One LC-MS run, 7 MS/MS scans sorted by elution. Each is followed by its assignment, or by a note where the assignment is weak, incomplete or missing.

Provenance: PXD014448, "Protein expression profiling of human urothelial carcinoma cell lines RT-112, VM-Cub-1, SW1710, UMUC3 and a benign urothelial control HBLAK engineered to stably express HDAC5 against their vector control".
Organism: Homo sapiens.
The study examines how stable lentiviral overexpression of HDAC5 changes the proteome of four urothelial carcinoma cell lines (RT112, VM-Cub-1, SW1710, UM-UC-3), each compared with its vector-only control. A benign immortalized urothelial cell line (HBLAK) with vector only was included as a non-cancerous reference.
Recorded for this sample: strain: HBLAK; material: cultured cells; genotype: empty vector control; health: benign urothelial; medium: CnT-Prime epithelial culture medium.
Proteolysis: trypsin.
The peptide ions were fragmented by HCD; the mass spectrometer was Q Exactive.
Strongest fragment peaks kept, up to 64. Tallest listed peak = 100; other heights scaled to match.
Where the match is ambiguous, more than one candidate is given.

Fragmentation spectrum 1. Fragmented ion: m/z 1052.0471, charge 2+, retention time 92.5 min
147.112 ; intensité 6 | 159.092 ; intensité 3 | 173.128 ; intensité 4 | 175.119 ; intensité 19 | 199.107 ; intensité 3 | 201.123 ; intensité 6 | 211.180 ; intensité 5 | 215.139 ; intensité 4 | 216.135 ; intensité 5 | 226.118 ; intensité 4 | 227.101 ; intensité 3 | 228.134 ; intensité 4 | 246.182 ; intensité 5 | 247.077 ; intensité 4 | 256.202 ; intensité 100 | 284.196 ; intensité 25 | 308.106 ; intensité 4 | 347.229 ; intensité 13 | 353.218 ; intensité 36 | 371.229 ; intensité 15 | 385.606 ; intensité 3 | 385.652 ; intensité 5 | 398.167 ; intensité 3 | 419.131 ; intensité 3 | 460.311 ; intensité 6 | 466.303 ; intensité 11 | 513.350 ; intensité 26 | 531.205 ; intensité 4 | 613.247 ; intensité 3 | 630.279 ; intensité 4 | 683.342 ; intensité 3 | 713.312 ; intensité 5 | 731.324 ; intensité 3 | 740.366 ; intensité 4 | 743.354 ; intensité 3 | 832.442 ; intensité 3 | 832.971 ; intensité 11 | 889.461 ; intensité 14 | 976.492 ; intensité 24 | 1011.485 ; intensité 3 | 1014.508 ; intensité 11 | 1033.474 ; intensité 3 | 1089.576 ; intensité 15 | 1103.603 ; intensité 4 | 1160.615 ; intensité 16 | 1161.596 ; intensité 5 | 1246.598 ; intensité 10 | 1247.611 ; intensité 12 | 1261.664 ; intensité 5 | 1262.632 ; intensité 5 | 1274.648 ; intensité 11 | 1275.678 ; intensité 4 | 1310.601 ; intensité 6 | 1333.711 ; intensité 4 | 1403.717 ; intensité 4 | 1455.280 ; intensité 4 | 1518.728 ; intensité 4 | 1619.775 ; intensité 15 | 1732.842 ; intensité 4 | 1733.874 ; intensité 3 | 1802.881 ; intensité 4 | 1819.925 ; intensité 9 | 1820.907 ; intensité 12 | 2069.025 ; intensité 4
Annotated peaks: y1 = 147.112, y2 = 246.182, y3 = 347.229, y4 = 460.311, y7 = 832.442, y8 = 889.461, y9 = 976.492, y10 = 1089.576, y11 = 1160.615, y12 = 1274.648, y14 = 1518.728, y15 = 1619.775, y16 = 1732.842, b2 = 284.196, b3 = 371.229, b9 = 1014.508, y17-NH3 = 1802.881, b3-H2O = 353.218, b4-H2O = 466.303, a2 = 256.202, IS-CO internal = 173.128, IS internal = 201.123, LT internal = 215.139
Suggested sequence: [+57.0215]-LISLTDENALSGNEELTVK
Probability: 0.70
Neutral mass: 2102.080 Da

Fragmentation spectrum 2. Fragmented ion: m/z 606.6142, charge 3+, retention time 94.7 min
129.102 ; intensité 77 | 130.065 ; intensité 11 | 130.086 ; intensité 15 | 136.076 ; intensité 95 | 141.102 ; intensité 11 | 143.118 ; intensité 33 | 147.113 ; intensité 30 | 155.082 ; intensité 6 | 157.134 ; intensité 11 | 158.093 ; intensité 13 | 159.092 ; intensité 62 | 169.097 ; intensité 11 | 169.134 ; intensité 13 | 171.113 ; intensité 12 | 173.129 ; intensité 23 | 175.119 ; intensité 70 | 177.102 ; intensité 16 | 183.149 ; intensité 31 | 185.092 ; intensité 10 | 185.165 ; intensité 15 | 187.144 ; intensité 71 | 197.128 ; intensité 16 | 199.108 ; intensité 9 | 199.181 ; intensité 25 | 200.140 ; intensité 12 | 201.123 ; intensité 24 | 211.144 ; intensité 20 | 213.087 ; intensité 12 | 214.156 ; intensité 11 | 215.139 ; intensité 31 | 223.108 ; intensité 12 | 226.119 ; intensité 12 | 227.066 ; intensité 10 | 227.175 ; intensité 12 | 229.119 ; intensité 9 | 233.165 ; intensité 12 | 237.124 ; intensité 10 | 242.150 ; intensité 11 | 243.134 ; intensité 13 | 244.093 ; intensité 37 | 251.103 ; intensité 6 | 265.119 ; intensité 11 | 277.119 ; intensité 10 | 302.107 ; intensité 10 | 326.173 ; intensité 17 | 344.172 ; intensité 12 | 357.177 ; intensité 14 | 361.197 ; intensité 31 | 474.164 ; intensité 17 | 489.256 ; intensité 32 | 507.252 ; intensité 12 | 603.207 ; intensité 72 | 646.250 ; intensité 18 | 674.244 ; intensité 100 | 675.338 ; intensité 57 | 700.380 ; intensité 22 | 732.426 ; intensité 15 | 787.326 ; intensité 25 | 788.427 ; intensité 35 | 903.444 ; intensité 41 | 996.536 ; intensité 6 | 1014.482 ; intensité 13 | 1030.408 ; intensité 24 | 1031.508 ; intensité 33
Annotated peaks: y1 = 175.119, y2 = 361.197, y3 = 489.256, y4 = 675.338, y5 = 788.427, y6 = 903.444, y7 = 1031.508, b4 = 474.164, b5 = 603.207, b6 = 674.244, b7 = 787.326, b9 = 1030.408, y1-NH3 = 158.093, y2-NH3 = 344.172, y7-NH3 = 1014.482, y7-H2O^2 = 507.252, b2-CH4SO = 185.092, a6 = 646.250, DL-CO internal = 201.123, IQ-CO internal = 214.156, DL internal = 229.119, IQ internal = 242.150, QD internal = 244.093, IQD internal = 357.177, W immonium = 159.092
Suggested sequence: M[+15.9949]TD[-18.0106]QEAIQDLWQWR
Probability: 0.60
Other candidates: M[+15.9949]TDQE[-18.0106]AIQDLWQWR (prob. 0.15); M[+15.9949]T[-18.0106]DQEAIQDLWQWR (prob. 0.10)
The doubt is over which residue is modified.
Neutral mass: 1816.821 Da

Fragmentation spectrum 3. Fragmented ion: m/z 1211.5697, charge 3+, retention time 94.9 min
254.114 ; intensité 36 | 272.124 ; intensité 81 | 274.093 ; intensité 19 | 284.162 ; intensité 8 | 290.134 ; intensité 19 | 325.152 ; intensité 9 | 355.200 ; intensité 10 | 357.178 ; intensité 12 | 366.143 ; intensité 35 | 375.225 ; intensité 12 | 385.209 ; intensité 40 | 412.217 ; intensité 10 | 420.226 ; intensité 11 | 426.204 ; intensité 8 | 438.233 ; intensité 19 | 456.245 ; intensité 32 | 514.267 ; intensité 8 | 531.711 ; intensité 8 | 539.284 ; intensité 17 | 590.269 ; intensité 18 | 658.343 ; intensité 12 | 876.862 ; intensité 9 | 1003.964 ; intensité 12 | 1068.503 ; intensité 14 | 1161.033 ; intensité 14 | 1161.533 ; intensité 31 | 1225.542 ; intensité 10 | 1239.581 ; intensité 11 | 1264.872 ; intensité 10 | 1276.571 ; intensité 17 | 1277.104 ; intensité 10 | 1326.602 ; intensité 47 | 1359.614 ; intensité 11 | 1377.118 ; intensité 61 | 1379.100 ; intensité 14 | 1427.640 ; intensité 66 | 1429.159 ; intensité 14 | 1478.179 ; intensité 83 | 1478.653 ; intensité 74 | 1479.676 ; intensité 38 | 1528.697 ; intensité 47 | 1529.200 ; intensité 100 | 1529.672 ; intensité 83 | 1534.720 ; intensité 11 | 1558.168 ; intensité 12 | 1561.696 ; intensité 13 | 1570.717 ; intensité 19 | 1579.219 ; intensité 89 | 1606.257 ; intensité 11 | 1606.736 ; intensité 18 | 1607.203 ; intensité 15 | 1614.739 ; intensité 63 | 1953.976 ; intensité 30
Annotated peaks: y5 = 590.269, y20^2 = 1161.033, y21^2 = 1225.542, y23^2 = 1326.602, y24^2 = 1377.118, y25^2 = 1427.640, y26^2 = 1478.179, y27^2 = 1528.697, y28^2 = 1579.219, y29^2 = 1614.739, b3 = 290.134, y28-NH3^2 = 1570.717, b3-H2O = 272.124, b4-H2O = 385.209, b5-H2O = 456.245, b7-H2O = 658.343, y20^2+i = 1161.533, y27^2+i = 1529.200
Suggested sequence: TTSIATTTTTTTESVEEVVREVC[+57.0215]SEQAETGPC[+57.0215]R isolated at M+2
Probability: 0.90
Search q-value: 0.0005; Neutral mass: 3631.687 Da (M+2 peak)

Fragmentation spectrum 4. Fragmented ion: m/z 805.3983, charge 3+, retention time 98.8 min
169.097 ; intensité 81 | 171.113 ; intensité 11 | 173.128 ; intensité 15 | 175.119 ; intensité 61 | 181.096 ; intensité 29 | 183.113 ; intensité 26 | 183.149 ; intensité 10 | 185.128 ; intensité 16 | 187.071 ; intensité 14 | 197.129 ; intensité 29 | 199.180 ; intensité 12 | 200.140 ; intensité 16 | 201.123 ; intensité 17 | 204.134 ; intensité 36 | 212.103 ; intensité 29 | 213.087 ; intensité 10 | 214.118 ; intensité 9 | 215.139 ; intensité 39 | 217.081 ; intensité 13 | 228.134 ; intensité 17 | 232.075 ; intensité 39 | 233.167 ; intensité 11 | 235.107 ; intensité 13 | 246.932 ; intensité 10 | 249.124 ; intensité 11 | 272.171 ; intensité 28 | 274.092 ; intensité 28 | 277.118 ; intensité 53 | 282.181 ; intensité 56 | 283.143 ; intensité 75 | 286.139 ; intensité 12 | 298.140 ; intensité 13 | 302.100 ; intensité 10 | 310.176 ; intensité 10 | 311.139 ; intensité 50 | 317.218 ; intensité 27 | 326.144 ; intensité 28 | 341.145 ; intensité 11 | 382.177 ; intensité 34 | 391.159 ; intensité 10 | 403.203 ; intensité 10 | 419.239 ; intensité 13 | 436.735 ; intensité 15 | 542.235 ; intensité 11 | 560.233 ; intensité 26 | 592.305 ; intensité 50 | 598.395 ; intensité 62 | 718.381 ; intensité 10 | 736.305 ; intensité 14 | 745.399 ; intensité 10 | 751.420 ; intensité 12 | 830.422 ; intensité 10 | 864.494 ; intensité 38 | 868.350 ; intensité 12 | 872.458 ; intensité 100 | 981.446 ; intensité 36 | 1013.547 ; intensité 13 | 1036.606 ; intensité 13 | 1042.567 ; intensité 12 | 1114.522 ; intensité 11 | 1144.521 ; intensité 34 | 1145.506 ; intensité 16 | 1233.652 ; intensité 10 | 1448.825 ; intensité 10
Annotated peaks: y1 = 175.119, y3 = 419.239, y7 = 872.458, y7^2 = 436.735, y9 = 1042.567, b2 = 277.118, b4 = 542.235, b7 = 868.350, b8 = 981.446, b5-H2O^2 = 311.139, b6-NH3 = 736.305, a2 = 249.124, VEG internal = 286.139, PEN internal = 341.145
Suggested sequence: FEAH[+57.0215]PNDLYVEGLPENIPFR
Probability: 0.35
Neutral mass: 2413.173 Da

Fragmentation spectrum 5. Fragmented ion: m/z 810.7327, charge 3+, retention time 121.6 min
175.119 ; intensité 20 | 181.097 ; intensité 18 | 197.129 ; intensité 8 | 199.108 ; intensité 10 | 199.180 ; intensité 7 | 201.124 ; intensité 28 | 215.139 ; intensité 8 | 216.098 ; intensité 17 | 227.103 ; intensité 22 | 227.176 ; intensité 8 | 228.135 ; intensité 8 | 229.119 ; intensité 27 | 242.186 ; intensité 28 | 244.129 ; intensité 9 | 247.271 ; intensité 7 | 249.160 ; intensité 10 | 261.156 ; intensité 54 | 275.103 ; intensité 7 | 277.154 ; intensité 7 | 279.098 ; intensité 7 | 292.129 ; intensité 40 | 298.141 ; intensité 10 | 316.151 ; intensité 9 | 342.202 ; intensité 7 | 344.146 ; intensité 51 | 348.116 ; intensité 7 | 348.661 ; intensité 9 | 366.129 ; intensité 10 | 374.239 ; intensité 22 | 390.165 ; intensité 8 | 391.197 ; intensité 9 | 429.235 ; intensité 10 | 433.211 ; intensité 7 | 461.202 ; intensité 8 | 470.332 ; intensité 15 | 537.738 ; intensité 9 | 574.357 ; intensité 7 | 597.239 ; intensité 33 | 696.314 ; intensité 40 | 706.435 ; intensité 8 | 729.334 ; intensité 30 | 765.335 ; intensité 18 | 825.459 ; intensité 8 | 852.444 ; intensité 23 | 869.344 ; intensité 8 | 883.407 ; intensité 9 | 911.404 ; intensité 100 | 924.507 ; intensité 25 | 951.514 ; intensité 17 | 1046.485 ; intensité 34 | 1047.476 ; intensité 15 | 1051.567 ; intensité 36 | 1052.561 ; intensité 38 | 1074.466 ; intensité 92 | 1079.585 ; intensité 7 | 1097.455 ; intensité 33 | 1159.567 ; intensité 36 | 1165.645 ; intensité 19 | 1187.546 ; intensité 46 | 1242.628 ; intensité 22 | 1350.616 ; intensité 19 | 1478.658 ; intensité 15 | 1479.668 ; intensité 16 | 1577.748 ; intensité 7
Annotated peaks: y7 = 852.444, y8 = 951.514, y10 = 1242.628, b11 = 1187.546, b12 = 1350.616, b13 = 1478.658, b14 = 1577.748, y2-H2O = 244.129, y3-H2O = 391.197, a11 = 1159.567, b13+i = 1479.668
Suggested sequence: NVVFIDM[+15.9949]GHSAYQVLVC[+57.0215]AFN[+0.9840]K isolated at M+1
Probability: 0.15
Other candidates: NVVFIDM[+15.9949]GHSAYQVLVC[+57.0215]AFNK isolated at M+2 (prob. 0.10)
The 1 Da shift has two readings: isotope or deamidation.
Neutral mass: 2429.176 Da (M+1 peak)

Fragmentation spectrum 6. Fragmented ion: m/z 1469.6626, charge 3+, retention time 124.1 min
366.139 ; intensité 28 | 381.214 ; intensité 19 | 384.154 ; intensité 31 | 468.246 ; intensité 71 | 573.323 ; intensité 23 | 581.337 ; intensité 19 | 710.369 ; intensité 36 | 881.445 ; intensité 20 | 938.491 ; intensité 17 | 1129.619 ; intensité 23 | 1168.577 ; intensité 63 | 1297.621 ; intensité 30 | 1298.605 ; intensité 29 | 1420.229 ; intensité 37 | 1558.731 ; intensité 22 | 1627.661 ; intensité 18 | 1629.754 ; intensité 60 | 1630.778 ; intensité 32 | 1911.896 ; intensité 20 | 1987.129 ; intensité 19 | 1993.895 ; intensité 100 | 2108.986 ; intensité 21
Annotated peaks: y3 = 381.214, y4 = 468.246, y5 = 581.337, y6 = 710.369, y8 = 938.491, y10 = 1168.577, y11 = 1297.621, y13 = 1558.731, y14 = 1629.754, y17 = 1993.895
Suggested sequence: GLKAEN[+0.9840]GQFEEFGQTFGENDVIGC[+57.0215]FANFETEEVELSFSK isolated at M+2
Probability: 0.65
Other candidates: GLKAENGQFEEFGQTFGEN[+0.9840]DVIGC[+57.0215]FANFETEEVELSFSK isolated at M+2 (prob. 0.15)
Neutral mass: 4405.966 Da (M+2 peak)

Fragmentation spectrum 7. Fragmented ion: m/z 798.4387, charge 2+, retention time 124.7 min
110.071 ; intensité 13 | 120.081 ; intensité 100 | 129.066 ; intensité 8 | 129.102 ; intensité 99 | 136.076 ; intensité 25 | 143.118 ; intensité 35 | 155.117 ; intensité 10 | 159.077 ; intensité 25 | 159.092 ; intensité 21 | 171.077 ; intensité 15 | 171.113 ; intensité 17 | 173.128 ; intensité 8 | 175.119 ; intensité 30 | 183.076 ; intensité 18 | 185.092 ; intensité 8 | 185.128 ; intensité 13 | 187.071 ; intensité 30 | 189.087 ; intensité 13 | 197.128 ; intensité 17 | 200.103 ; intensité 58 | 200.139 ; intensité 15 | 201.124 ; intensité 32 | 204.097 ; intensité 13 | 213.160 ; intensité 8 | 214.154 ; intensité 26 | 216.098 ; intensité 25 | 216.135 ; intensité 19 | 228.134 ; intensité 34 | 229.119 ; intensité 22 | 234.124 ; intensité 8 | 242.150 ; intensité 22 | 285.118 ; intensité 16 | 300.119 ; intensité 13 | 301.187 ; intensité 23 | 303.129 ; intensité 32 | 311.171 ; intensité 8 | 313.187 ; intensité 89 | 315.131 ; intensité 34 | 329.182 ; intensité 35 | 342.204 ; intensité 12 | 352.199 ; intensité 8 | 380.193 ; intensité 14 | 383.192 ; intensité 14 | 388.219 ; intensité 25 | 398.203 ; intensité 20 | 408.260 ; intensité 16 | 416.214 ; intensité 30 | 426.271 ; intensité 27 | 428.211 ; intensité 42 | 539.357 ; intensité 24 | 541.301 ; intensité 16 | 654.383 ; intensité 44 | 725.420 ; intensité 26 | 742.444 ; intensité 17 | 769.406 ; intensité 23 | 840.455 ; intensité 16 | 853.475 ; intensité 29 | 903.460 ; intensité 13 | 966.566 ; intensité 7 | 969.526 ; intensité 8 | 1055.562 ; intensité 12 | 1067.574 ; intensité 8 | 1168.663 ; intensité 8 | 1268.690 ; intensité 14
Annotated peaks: no assignments
Suggested sequence: unknown
Neutral mass: 1594.863 Da